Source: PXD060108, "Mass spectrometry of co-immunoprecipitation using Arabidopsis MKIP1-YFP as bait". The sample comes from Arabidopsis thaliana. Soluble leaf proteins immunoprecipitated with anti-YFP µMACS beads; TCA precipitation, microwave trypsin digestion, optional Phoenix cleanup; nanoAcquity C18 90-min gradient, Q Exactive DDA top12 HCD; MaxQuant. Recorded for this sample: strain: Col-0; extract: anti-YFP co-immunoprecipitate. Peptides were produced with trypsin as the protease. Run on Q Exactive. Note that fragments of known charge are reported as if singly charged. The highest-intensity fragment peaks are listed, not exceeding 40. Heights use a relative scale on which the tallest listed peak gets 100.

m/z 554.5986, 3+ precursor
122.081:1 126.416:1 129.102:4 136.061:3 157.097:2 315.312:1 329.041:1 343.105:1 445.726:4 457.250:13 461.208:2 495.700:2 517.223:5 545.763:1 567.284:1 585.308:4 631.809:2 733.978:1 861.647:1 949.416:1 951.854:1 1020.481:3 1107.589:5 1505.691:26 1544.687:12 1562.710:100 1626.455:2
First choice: VGGGEEIVGEQQPQGR with a sodium ion in place of a proton (+21.982 Da) (unlocalised) - 90%
Peak annotations: 457.250: y4+, 585.308: y5+, 461.208: y8++, 1020.481: y9+, 567.284: y10++, 631.809: y11++, 1505.691: y14+, 1562.710: y15+, 157.097: b2+, 949.416: b10+, 129.102: a2+